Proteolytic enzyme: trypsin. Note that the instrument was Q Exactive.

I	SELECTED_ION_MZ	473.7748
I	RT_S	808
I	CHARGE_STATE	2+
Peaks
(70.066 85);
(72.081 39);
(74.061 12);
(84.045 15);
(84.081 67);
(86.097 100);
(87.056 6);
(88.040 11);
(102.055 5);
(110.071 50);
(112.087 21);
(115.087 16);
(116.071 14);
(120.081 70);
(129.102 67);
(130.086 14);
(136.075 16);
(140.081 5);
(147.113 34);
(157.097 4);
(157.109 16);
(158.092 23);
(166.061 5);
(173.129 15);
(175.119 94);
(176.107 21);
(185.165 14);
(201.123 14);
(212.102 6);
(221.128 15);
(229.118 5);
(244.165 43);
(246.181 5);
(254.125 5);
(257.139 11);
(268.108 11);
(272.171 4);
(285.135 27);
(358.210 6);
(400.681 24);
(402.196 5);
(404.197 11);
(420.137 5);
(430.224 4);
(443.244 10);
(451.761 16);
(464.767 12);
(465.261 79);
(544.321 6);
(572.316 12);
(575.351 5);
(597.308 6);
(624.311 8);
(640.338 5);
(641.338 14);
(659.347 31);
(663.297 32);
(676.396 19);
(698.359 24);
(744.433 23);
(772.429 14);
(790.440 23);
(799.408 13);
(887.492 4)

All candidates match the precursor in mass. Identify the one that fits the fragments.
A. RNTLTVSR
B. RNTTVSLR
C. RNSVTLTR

Answer: B
Matched fragment ions of the b and y series: 5 for A, 7 for B and 4 for C.

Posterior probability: 0.99
Identified fragments: 72.081 is imm. V, 74.061 is imm. T, 86.097 is imm. L/I, 87.056 is imm. N, 112.087 is imm. R-NH3, 157.109 is y1-H2O, 158.092 is y1-NH3, 175.119 is y1, 254.125 is b2-NH3, 358.210 is y3-NH3, 464.767 is prec-H2O²⁺, 465.261 is prec-NH3²⁺, 544.321 is a5, 572.316 is b5, 575.351 is y5, 641.338 is b6-H2O, 659.347 is b6, 676.396 is y6, 744.433 is a7, 772.429 is b7, 790.440 is y7